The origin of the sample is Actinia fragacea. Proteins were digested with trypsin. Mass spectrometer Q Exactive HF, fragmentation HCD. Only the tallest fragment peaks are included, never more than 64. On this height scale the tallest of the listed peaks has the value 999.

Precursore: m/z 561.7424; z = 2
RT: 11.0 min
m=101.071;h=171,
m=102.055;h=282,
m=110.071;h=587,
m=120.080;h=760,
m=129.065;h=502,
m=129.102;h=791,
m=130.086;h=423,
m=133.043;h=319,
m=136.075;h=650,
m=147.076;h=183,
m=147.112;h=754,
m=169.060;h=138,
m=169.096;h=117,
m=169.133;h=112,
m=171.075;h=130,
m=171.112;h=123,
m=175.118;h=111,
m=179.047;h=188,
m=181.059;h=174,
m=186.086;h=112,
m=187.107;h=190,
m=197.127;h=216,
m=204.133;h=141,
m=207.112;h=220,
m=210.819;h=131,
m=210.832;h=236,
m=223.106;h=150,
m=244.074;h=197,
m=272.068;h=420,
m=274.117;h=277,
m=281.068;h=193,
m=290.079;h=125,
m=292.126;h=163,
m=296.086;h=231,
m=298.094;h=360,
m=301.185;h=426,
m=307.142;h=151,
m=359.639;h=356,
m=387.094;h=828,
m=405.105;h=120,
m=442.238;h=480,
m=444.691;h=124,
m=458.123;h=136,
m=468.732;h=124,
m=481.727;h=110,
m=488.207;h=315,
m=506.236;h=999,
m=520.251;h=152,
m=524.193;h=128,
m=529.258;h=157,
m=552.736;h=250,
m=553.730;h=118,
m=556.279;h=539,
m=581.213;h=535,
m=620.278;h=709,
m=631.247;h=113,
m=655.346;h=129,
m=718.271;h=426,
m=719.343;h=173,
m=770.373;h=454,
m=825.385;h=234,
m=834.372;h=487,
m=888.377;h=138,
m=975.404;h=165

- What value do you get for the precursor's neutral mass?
  The calculation (m/z − 1.00728) × 2 returns 1121.470 Da.

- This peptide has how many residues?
  10 residues long.

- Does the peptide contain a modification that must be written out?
  Yes. On the peptide: carbamidomethylation on C7 and carbamidomethylation on C9.

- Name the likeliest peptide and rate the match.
  1) FSGLHGC[+57.0215]GC[+57.0215]K - near certain

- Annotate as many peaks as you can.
  147.112 is y1; 307.142 is y2; 524.193 is y4; 581.213 is y5; 718.271 is y6; 359.639 is y6 2+; 888.377 is y8; 444.691 is y8 2+; 975.404 is y9; 488.207 is y9 2+; 292.126 is b3; 129.102 is y1-H2O; 130.086 is y1-NH3; 274.117 is b3-H2O; 207.112 is a2; 552.736 is p-H2O 2+; 110.071 is immonium H; 120.080 is immonium F; 133.043 is immonium C(cam)